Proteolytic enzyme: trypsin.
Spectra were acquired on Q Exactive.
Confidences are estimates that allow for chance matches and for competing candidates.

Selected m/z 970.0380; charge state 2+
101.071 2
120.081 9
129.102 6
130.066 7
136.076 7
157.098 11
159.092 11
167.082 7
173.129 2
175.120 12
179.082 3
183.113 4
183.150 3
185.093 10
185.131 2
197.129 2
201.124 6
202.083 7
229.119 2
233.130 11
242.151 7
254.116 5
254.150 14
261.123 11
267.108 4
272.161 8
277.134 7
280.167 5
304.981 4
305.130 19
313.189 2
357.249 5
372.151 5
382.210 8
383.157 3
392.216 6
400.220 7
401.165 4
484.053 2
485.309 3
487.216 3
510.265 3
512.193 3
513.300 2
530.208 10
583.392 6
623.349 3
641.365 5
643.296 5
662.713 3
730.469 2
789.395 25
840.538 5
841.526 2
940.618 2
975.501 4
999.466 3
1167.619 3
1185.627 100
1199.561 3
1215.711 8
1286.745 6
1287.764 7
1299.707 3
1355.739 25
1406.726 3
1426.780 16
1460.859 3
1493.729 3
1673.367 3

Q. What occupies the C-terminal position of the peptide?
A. Arginine [R].

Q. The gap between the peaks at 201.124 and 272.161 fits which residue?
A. Subtraction gives 71.037, which matches the residue mass of alanine (A) (71.037).

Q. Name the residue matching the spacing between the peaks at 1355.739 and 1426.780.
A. Peak-to-peak difference 71.041; matches alanine (A), residue mass 71.037.

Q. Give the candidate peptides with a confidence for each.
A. LSALQAGLPLSVPGMTIDR
ID confidence: highly likely, 95%

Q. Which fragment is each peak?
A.
imm(Q)	101.071
a2	173.129
y1	175.120
b2-H2O	183.113
int AL	185.131
int VP	197.129
b2	201.124
int ID	229.119
int LQ	242.151
b3-H2O	254.150
b3	272.161
int ALQ	313.189
int SALQ	400.220
a5	485.309
b5	513.300
b7-H2O	623.349
b7	641.365
y7	789.395
y9	975.501
y11-H2O	1167.619
y11	1185.627
b14-H2O	1286.745
y13	1355.739
y14	1426.780

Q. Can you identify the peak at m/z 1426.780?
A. It is y14 at m/z 1426.780: the last 14 residues (AGLPLSVPGMTIDR), charge 1+.

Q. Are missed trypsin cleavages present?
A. It has none.